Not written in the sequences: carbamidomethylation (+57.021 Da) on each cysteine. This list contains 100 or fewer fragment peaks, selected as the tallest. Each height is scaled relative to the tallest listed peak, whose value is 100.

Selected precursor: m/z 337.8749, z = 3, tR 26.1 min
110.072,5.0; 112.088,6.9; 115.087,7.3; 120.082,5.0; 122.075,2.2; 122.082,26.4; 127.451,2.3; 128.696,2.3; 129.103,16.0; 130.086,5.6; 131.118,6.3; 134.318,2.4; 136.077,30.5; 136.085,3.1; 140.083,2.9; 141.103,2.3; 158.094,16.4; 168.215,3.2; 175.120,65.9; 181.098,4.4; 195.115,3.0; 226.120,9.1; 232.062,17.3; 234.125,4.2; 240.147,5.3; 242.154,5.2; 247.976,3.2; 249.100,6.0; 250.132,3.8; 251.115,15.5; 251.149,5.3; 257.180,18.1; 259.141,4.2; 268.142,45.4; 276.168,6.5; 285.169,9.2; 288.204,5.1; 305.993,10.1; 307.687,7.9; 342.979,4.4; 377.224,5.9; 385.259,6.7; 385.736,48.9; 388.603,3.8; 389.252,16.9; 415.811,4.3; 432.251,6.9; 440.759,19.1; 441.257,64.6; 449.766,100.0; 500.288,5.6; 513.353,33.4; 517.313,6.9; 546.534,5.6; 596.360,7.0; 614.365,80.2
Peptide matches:
1. LQRPQLTR | 99%
Monoisotopic mass: 1010.5985 Da
Mass error: +4.3 ppm
Share of listed intensity explained: 59%
Backbone bonds with an ion: 7 of 7
Source protein: Amine oxidase [copper-containing] 2 (AOC2, O75106)
Residues: 555-562
Protein's organism: Homo sapiens
Neutral mass: 1010.603 Da
Residues the ladder does not order: none
Peaks accounted for: {"imm R-NH3": 112.088, "y(1)-NH3": 158.094, "y(1)": 175.120, "int PQ": 226.120, "b(2)": 242.154, "y(2)-NH3": 259.141, "y(2)": 276.168, "int QR": 285.169, "y(5)^2": 307.687, "y(6)-NH3^2": 377.224, "y(6)^2": 385.736, "y(3)": 389.252, "y(7)-H2O^2": 440.759, "y(7)-NH3^2": 441.257, "y(7)^2": 449.766, "y(4)-NH3": 500.288, "y(4)": 517.313, "y(5)-H2O": 596.360, "y(5)": 614.365}

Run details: Derived from Homo sapiens. Fragmentation: HCD.